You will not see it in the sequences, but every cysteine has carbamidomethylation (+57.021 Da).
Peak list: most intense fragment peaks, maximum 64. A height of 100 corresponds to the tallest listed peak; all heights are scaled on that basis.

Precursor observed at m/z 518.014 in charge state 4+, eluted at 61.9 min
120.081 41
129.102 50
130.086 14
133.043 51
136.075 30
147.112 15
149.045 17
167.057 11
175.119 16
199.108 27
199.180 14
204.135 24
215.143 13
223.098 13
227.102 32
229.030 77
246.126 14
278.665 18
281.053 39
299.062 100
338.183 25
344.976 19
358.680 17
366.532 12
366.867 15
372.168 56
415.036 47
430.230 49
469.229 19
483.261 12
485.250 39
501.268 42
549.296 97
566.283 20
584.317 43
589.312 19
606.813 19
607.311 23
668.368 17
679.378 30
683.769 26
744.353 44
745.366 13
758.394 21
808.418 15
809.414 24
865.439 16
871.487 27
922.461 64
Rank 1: AYHLVCLDPELEKAPEGK
Estimated confidence: firm, 99%
Intensity explained: 47%
Protein: Chromodomain-helicase-DNA-binding protein 5 (CHD5, Q8TDI0)
Location: 364-381
Neutral mass: 2068.027 Da
Stretches of unproven order: A1-H3, P9-E10, E12-K13, P15-E16
Annotation: 147.112 = y(1), 204.135 = y(2), 430.230 = y(4), 501.268 = y(5), 758.394 = y(7), 871.487 = y(8), 549.296 = y(10)(2+), 366.532 = y(10)(3+), 606.813 = y(11)(2+), 372.168 = b(3), 485.250 = b(4), 584.317 = b(5), 744.353 = b(6), 129.102 = y(1)-H2O, 130.086 = y(1)-NH3, 483.261 = y(5)-H2O, 469.229 = int PELE, 133.043 = C(cam) immonium, 136.075 = Y immonium, 366.867 = y(10)(3+) isotope, 607.311 = y(11)(2+) isotope
Likely co-fragmented peptide: LGGEILDYR/2 at m/z 518.28, with 175.119 = y(1), 338.183 = y(2), 679.378 = y(5), 808.418 = y(6), 865.439 = y(7), 922.461 = y(8)

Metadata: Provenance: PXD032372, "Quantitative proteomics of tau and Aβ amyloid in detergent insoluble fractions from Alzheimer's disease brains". The analysed material came from Homo sapiens. Sample details: material: frontal cortex; clinical group: Alzheimer's disease. Proteins were cut into peptides with trypsin. These are HCD spectra acquired on Orbitrap Eclipse.